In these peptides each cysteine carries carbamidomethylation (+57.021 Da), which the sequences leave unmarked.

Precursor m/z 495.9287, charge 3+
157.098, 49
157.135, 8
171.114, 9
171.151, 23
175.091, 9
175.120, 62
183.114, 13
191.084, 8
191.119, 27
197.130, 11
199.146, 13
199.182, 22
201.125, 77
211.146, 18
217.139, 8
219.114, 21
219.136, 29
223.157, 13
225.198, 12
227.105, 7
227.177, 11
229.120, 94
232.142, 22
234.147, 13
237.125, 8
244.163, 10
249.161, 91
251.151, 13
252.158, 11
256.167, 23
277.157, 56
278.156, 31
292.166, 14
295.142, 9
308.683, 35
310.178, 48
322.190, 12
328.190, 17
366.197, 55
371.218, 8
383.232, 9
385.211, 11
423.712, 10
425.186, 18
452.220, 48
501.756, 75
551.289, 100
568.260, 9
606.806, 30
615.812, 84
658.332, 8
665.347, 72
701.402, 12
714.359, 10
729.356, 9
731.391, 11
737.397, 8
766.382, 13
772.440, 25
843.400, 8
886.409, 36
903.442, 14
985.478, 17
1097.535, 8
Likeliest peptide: GVVEVVGDDEVGRR
Match probability: 0.99
Modified residues: none
Chemical formula: C61H104N20O23
Theoretical neutral mass: 1484.7583 Da
Matched intensity: 63%
Backbone bonds with an ion: 10 of 13
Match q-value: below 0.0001
Protein's organism: Bombyx mori
Precursor neutral mass: 1484.764 Da
Residues the ladder does not order: G1-V2, V11-R13
Peak assignments: 551.289 y(10)^2 | 229.120 int VE | 615.812 y(11)^2 | 201.125 int VE-28 | 501.756 y(9)^2 | 665.347 y(12)^2 | 175.120 y(1) | 366.197 y(6)^2 | 157.098 b(2) | 310.178 int VVE-18 | 452.220 y(8)^2 | 886.409 y(8)-17 | 308.683 y(5)^2 | 606.806 y(11)-18^2 | 171.151 int VV-28 | 256.167 b(3) | 328.190 int VVE | 985.478 y(9)-17 | 903.442 y(8) | 199.146 int VV | 731.391 y(6) | 385.211 b(4) | 244.163 y(4)^2 | 423.712 y(7)^2 | 714.359 y(6)-17 | 737.397 b(8)-18 | 371.218 y(3)-17

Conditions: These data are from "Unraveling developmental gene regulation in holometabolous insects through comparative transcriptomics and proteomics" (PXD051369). The material is from Bombyx mori. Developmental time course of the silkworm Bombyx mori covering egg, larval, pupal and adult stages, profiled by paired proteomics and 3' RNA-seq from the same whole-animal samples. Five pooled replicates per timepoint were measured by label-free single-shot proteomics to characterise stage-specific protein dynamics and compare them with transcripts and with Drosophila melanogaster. Proteolysis: trypsin. MS instrument: Orbitrap Exploris 480 | fragmentation: HCD.